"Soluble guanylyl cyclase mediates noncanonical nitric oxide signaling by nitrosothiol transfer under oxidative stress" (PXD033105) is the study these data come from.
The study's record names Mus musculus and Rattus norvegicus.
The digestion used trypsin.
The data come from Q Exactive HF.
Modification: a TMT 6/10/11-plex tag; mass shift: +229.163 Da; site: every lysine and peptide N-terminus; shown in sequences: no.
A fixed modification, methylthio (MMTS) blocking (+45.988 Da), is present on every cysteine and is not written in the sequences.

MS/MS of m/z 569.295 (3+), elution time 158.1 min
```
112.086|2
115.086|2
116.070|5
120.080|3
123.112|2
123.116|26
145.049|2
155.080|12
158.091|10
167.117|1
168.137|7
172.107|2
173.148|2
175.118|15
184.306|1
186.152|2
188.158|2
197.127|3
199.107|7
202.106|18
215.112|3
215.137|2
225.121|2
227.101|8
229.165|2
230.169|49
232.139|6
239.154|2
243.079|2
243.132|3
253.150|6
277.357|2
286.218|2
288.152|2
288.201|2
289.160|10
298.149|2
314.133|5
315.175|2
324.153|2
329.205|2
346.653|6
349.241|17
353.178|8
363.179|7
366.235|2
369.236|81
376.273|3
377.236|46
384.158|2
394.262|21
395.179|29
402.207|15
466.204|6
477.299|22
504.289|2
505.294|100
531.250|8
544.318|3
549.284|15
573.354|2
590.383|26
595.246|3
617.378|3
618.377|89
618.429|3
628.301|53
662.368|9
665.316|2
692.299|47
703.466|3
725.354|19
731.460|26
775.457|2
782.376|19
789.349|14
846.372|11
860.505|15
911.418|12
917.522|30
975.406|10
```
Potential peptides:
- FQILEGPPESM[+15.9949]GR: 0.50
- FQLLEGPPESM[+15.9949]GR: 0.50
I/L variants: identical fragment masses.
Measured neutral mass: 1704.863 Da
Fragment assignments, taking the likeliest candidate: 505.294 -> b2+, 618.377 -> b3+, 628.301 -> y6-CH4SO+, 230.169 -> whole tag, 692.299 -> y6+, 377.236 -> b1+, 917.522 -> b6+, 395.179 -> y7++, 731.460 -> b4+, 590.383 -> a3+, 477.299 -> a2+, 725.354 -> y7-CH4SO+, 782.376 -> y8-CH4SO+, 349.241 -> a1+, 175.118 -> y1+, 860.505 -> b5+, 402.207 -> y4-CH4SO+, 789.349 -> y7+, 911.418 -> y9-CH4SO+, 155.080 -> int(GP), 846.372 -> y8+, 975.406 -> y9+, 158.091 -> y1-NH3+, 227.101 -> int(PE), 531.250 -> y5-CH4SO+, 363.179 -> y7-CH4SO++, 199.107 -> int(PE-CO), 466.204 -> y4+, 346.653 -> y6++, 232.139 -> y2+, 314.133 -> int(PES), 215.112 -> y2-NH3+, 243.132 -> int(LE), 120.080 -> immonium F, 595.246 -> y5+, 703.466 -> a4+, 112.086 -> immonium R-NH3, 324.153 -> int(PPE), 665.316 -> y12++, 315.175 -> y3-CH4SO+, 215.137 -> int(LE-CO), 225.121 -> int(LE-H2O)